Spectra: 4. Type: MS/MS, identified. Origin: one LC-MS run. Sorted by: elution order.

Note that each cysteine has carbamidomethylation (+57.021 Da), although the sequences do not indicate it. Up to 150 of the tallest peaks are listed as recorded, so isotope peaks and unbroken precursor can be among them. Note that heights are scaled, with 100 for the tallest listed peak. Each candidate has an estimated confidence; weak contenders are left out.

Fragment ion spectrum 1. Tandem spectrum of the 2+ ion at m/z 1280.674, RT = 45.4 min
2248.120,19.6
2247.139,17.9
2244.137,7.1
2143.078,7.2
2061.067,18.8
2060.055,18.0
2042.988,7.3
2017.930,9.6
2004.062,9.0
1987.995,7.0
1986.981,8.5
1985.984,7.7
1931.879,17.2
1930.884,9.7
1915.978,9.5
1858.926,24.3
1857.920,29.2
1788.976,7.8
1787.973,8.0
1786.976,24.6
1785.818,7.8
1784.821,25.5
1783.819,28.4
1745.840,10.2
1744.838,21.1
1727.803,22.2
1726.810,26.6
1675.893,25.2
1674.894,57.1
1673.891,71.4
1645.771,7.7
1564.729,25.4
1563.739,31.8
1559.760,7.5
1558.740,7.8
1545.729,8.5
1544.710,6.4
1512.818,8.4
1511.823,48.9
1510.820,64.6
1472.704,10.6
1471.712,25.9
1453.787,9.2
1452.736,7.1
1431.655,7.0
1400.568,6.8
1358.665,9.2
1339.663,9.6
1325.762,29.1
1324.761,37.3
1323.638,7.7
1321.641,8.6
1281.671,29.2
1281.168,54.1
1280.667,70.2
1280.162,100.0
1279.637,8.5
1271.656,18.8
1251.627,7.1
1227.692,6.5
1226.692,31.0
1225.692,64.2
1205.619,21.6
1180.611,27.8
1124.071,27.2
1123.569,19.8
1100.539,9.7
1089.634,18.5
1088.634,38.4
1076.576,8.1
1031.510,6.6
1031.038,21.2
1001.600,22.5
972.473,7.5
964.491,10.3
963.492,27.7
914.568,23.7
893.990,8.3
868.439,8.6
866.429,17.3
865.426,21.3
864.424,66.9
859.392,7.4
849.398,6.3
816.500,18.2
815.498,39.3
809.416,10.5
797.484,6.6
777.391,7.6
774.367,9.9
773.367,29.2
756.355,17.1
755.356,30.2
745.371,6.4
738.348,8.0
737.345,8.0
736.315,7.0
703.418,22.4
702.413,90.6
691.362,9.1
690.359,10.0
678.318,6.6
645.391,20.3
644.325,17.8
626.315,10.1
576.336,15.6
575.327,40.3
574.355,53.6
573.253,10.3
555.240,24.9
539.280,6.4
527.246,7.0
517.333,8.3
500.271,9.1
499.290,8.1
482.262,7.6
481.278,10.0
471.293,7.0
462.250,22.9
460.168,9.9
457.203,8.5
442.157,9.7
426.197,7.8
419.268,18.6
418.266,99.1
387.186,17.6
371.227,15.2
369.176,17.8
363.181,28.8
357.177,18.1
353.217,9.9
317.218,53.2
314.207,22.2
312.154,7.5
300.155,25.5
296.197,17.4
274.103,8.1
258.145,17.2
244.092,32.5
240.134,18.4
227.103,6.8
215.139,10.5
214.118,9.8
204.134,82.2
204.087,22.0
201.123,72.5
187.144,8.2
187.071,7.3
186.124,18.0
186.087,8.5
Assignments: int(GAG) = 186.087, y2-H2O = 186.124, int(GE) = 187.071, int(TI-CO) = 187.144, b2 = 201.123, y2 = 204.134, int(TI) = 215.139, int(GVT-H2O) = 240.134, int(GEG) = 244.092, int(GVT) = 258.145, int(EGS) = 274.103, b3-H2O = 296.197, int(IGE) = 300.155, b3 = 314.207, y3 = 317.218, b4-H2O = 353.217, int(IGEG) = 357.177, b4 = 371.227, int(GSEI) = 387.186, y4 = 418.266, y4 13C = 419.268, b5-H2O = 482.262, b5 = 500.271, y5 = 517.333, b6-H2O = 539.280, y6 = 574.355, b7-H2O = 626.315, b7 = 644.325, y7 = 645.391, y8 = 702.413, y8 13C = 703.418, a8 = 745.371, b8-H2O = 755.356, b8-H2O 13C = 756.355, b8 = 773.367, b8 13C = 774.367, y9-H2O = 797.484, y9 = 815.498, y9 13C = 816.500, b9-H2O = 868.439, y18++ = 893.990, y10 = 914.568, y11 = 1001.600, b10-H2O = 1031.510, y12 = 1088.634, y12 13C = 1089.634, y23++ = 1123.569, y23++ 13C = 1124.071, y13 = 1225.692, y13 13C = 1226.692, y13 13C2 = 1227.692, precursor-NH3++ = 1271.656, precursor++ = 1280.162, precursor++ 13C = 1280.667, precursor++ 13C2 = 1281.168, precursor++ 13C3 = 1281.671, y14 = 1324.761, y14 13C = 1325.762, y15 = 1453.787, b14 = 1471.712, b14 13C = 1472.704, y16 = 1510.820, y16 13C = 1511.823, y16 13C2 = 1512.818, b15 = 1558.740, b16 = 1645.771, y17 = 1673.891, y17 13C = 1674.894, y17 13C2 = 1675.893, b17-H2O = 1726.810, b17-H2O 13C = 1727.803, b17 = 1744.838, b17 13C = 1745.840, y18 = 1786.976, y18 13C = 1787.973, y18 13C2 = 1788.976, b18 = 1857.920, b18 13C = 1858.926, b20 = 1985.984, b20 13C = 1986.981, b20 13C2 = 1987.995, b21 = 2042.988, y21 = 2060.055, y21 13C = 2061.067
Putative peptide: SIIGEGSEIYGEVHSSVIGAGVTIGK selected as M+1
Probability correct: 0.99

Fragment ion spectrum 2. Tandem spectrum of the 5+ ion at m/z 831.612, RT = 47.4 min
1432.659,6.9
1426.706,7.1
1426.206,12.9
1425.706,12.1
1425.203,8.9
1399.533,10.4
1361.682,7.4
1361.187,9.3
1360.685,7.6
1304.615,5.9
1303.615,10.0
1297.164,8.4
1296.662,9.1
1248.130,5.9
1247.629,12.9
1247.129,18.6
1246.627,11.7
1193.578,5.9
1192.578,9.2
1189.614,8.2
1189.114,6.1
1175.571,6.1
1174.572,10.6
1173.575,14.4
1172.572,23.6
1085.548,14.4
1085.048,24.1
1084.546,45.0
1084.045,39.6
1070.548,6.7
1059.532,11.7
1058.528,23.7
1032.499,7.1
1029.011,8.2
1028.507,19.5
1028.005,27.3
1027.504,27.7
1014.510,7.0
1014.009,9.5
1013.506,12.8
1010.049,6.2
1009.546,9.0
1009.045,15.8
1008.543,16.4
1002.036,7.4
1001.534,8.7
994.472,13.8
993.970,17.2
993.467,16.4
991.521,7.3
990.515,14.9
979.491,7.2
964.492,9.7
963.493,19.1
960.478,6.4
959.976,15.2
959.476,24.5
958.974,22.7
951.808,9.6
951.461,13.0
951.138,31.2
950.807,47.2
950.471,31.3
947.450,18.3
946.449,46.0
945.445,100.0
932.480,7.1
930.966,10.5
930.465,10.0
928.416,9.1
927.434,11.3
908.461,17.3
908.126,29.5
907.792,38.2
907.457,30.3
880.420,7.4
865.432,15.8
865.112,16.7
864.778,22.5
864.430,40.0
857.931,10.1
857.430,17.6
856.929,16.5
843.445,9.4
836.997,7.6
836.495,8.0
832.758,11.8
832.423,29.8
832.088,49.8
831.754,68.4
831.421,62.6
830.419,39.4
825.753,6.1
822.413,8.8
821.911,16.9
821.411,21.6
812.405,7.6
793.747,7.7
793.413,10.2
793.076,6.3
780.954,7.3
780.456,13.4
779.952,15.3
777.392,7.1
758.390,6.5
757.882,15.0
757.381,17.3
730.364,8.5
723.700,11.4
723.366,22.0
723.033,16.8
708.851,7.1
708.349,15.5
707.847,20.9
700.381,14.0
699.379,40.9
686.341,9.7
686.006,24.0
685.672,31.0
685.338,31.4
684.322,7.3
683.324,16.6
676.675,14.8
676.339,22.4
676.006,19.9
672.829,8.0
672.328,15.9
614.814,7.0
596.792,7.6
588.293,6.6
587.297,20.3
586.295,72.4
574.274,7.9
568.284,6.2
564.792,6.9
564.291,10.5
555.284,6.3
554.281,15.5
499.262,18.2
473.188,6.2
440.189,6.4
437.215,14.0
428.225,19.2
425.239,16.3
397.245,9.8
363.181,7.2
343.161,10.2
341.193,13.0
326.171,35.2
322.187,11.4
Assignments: b3 = 322.187, int(PID) = 326.171, y3 = 341.193, int(NID) = 343.161, int(PIDV) = 425.239, y4 = 428.225, b4 = 437.215, int(DVEE) = 473.188, y5 = 499.262, int(PIDVE) = 554.281, int(PIDVE) 13C = 555.284, b10++ = 564.291, b10++ 13C = 564.792, y6-H2O = 568.284, b5 = 574.274, y6 = 586.295, y6 13C = 587.297, b11++ = 614.814, b12++ = 672.328, b12++ 13C = 672.829, int(PIDVEE) = 683.324, int(PIDVEE) 13C = 684.322, b19+++ = 685.338, b19+++ 13C = 685.672, b19+++ 13C2 = 686.006, b19+++ 13C3 = 686.341, y7 = 699.379, y7 13C = 700.381, b13++ = 707.847, b13++ 13C = 708.349, b13++ 13C2 = 708.851, b20+++ = 723.033, b20+++ 13C = 723.366, b20+++ 13C2 = 723.700, b7 = 730.364, b14++ = 757.381, b14++ 13C = 757.882, b14++ 13C2 = 758.390, b22+++ = 793.076, b22+++ 13C = 793.413, b22+++ 13C2 = 793.747, y8-H2O = 812.405, b15++ = 821.411, b15++ 13C = 821.911, b15++ 13C2 = 822.413, b8 = 843.445, b16++ = 856.929, b16++ 13C = 857.430, b16++ 13C2 = 857.931, y24+++ = 880.420, b25+++ = 907.457, b25+++ 13C = 907.792, b25+++ 13C2 = 908.126, b25+++ 13C3 = 908.461, y9-H2O = 927.434, y9-NH3 = 928.416, b17++ = 930.465, b17++ 13C = 930.966, y9 = 945.445, y9 13C = 946.449, y9 13C2 = 947.450, b26+++ = 950.471, b26+++ 13C = 950.807, b26+++ 13C2 = 951.138, b18++ = 958.974, b18++ 13C = 959.476, b18++ 13C2 = 959.976, b18++ 13C3 = 960.478, b9 = 990.515, b9 13C = 991.521, y18++ = 993.467, y18++ 13C = 993.970, y18++ 13C2 = 994.472, b19++ = 1027.504, b19++ 13C = 1028.005, b19++ 13C2 = 1028.507, b19++ 13C3 = 1029.011, y10 = 1058.528, y10 13C = 1059.532, b20++ = 1084.045, b20++ 13C = 1084.546, b20++ 13C2 = 1085.048, b20++ 13C3 = 1085.548, y11 = 1172.572, y11 13C = 1173.575, y11 13C2 = 1174.572, y11 13C3 = 1175.571, b22++ = 1189.114, b22++ 13C = 1189.614, b23++ = 1246.627, b23++ 13C = 1247.129, b23++ 13C2 = 1247.629, b23++ 13C3 = 1248.130, y12 = 1303.615, y12 13C = 1304.615, b25++ = 1360.685, b25++ 13C = 1361.187, b25++ 13C2 = 1361.682, b26++ = 1425.203, b26++ 13C = 1425.706, b26++ 13C2 = 1426.206, b26++ 13C3 = 1426.706, y13 = 1432.659
Putative peptide: IAHDHGVLFHTDAVQAFGHIPIDVEEMNIDMLSASGHK selected as M+2
Probability correct: 0.99

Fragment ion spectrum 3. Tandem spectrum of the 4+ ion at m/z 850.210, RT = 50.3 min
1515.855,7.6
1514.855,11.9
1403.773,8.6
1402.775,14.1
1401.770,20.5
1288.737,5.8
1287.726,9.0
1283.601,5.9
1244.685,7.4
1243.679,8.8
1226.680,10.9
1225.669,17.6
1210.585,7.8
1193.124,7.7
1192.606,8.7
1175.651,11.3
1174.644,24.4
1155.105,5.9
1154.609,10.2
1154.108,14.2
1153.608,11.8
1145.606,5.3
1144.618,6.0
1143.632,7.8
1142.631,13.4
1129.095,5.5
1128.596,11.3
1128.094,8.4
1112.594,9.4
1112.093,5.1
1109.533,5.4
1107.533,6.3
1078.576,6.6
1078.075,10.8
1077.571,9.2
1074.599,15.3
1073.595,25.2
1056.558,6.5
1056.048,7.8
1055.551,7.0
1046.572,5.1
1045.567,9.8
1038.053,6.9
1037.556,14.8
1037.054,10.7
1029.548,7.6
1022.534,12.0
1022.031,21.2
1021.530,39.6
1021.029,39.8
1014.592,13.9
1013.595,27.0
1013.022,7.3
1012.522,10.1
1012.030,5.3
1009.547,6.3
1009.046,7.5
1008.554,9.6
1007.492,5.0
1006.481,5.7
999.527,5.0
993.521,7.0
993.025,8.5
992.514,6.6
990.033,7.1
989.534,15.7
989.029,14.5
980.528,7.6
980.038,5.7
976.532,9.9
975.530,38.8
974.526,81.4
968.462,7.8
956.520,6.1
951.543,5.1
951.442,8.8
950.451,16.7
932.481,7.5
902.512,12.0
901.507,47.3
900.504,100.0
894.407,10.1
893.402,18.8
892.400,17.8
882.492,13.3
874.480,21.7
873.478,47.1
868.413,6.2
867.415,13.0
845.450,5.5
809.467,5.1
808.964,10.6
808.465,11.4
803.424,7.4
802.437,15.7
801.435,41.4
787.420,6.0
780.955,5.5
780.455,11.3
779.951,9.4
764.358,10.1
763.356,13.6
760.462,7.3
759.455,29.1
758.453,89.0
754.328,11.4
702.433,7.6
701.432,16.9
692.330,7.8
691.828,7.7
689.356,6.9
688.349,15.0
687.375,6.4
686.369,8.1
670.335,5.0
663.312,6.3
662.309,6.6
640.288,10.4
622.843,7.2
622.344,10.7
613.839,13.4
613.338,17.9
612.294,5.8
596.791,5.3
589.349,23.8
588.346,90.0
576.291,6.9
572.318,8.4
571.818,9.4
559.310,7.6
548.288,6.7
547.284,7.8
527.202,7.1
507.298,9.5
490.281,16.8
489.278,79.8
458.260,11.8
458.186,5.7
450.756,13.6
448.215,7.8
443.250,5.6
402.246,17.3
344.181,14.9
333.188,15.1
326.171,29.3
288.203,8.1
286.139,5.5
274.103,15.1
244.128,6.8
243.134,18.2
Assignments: int(EL) = 243.134, int(DK) = 244.128, int(TDG) = 274.103, int(DGL) = 286.139, y2 = 288.203, int(TEL-H2O) = 326.171, int(TEL) = 344.181, y3 = 402.246, int(TELV) = 443.250, b8++ = 450.756, b4 = 458.260, y4 = 489.278, y4 13C = 490.281, b9++ = 507.298, b5 = 559.310, b10++ = 571.818, b10++ 13C = 572.318, y5 = 588.346, y5 13C = 589.349, b11-H2O++ = 613.338, b11-H2O++ 13C = 613.839, b11++ = 622.344, b11++ 13C = 622.843, b6-H2O = 670.335, b6 = 688.349, b6 13C = 689.356, y6 = 701.432, y6 13C = 702.433, y7 = 758.453, y7 13C = 759.455, y7 13C2 = 760.462, b7 = 801.435, b7 13C = 802.437, precursor-H2O++++ = 845.450, y8 = 873.478, y8 13C = 874.480, b8-H2O = 882.492, b8 = 900.504, b8 13C = 901.507, b8 13C2 = 902.512, y9-H2O = 956.520, y9 = 974.526, y9 13C = 975.530, y9 13C2 = 976.532, y27+++ = 980.528, y19-CH4SO++ = 989.029, y19-CH4SO++ 13C = 989.534, y19-CH4SO++ 13C2 = 990.033, y18++ = 992.514, y19-NH3++ = 1012.522, y19-NH3++ 13C = 1013.022, b9 = 1013.595, b9 13C = 1014.592, y19++ = 1021.029, y19++ 13C = 1021.530, y19++ 13C2 = 1022.031, y19++ 13C3 = 1022.534, y20-CH4SO++ = 1045.567, b19++ = 1055.551, b19++ 13C = 1056.048, b19++ 13C2 = 1056.558, y10 = 1073.595, y10 13C = 1074.599, y20++ = 1077.571, y20++ 13C = 1078.075, y20++ 13C2 = 1078.576, b20++ = 1112.093, b20++ 13C = 1112.594, y21++ = 1128.094, y21++ 13C = 1128.596, y21++ 13C2 = 1129.095, b10 = 1142.631, b10 13C = 1143.632, b21-H2O++ = 1153.608, b21-H2O++ 13C = 1154.108, b21-H2O++ 13C2 = 1154.609, b21-H2O++ 13C3 = 1155.105, y11 = 1174.644, y11 13C = 1175.651, y22++ = 1192.606, b11-H2O = 1225.669, b11-H2O 13C = 1226.680, b11 = 1243.679, b11 13C = 1244.685, y12 = 1287.726, y12 13C = 1288.737, y13 = 1401.770, y13 13C = 1402.775, y13 13C2 = 1403.773, y14 = 1514.855, y14 13C = 1515.855
Putative peptide: LTDKTELVIETLGGM[Oxidation]QHLNLTVTDGLVSNIR selected as M+1
Probability correct: 0.98

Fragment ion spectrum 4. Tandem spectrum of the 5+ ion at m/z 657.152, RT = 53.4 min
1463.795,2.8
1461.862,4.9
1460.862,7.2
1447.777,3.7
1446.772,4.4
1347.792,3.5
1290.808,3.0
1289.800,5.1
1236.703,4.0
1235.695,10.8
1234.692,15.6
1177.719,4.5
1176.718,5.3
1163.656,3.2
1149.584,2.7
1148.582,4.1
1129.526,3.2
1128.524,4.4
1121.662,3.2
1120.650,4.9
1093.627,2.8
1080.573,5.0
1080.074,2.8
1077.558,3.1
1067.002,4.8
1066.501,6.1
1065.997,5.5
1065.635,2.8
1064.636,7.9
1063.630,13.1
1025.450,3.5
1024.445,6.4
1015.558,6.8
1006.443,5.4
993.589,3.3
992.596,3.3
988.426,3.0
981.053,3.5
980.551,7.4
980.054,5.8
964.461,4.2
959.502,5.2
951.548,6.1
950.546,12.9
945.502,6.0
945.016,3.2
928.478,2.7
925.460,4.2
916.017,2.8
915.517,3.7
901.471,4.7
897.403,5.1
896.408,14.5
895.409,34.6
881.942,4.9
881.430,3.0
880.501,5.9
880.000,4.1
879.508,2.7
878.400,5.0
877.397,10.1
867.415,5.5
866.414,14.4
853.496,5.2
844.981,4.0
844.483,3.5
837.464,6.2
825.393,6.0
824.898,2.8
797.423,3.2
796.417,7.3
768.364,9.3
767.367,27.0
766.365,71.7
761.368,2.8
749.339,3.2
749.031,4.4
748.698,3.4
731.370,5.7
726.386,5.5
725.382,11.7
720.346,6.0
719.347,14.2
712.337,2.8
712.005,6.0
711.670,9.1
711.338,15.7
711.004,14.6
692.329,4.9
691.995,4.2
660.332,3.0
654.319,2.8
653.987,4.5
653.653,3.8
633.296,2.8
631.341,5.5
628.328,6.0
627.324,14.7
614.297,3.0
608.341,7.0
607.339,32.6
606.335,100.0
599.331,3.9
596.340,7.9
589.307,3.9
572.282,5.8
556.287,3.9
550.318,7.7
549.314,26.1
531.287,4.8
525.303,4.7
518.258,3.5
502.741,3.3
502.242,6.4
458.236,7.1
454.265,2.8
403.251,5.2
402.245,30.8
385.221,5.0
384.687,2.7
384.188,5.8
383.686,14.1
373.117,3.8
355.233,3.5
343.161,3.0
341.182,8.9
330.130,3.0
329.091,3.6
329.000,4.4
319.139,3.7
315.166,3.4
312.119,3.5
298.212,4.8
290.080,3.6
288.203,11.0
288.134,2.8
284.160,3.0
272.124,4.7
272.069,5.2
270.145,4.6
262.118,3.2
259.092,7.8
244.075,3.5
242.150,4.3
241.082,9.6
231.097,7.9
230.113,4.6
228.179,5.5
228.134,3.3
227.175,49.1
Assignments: b2 = 227.175, int(NI) = 228.134, b2 13C = 228.179, int(AGT) = 230.113, int(EE-CO) = 231.097, int(EE-H2O) = 241.082, int(LAG) = 242.150, int(EE) = 259.092, int(FN) = 262.118, int(EC-H2O) = 272.069, int(AAE) = 272.124, y2 = 288.203, int(EC) = 290.080, b3 = 298.212, int(EAE-H2O) = 312.119, int(GFN) = 319.139, int(EAE) = 330.130, int(PDK) = 341.182, int(AAEA) = 343.161, b4 = 355.233, y6++ = 383.686, y6++ 13C = 384.188, y6++ 13C2 = 384.687, y3-NH3 = 385.221, y3 = 402.245, y3 13C = 403.251, int(PDKI) = 454.265, int(PDKIA) = 525.303, y4 = 549.314, y4 13C = 550.318, y5-NH3 = 589.307, int(PDKIAA) = 596.340, y5 = 606.335, y5 13C = 607.339, y5 13C2 = 608.341, y6-NH3 = 749.339, y6 = 766.365, y6 13C = 767.367, y6 13C2 = 768.364, b8 = 853.496, y7-H2O = 877.397, y7-H2O 13C = 878.400, y7 = 895.409, y7 13C = 896.408, b9 = 950.546, b9 13C = 951.548, y8-H2O = 1006.443, y8 = 1024.445, y8 13C = 1025.450, b10 = 1063.630, b10 13C = 1064.636, b10 13C2 = 1065.635, b11 = 1176.718, b11 13C = 1177.719, b12 = 1289.800, b12 13C = 1290.808, b14 = 1460.862, b14 13C = 1461.862
Putative peptide: LLAGTFLHPILIGNPDKIAAEAEECGFNIR selected as M+2
Probability correct: 0.95
Other possibilities: LLAGTFLHPILIGN[Deamidated]PDKIAAEAEECGFNIR selected as M+1, 0.05
A deamidated peptide is hard to tell from a heavier isotope of the unmodified one.

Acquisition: The biological source of the sample is Roseburia intestinalis L1-82. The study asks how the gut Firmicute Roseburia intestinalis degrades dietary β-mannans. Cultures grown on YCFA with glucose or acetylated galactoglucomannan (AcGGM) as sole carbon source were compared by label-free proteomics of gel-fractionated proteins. The digesting enzyme was trypsin. Mass spectrometer: Q Exactive. Fragmentation method: HCD.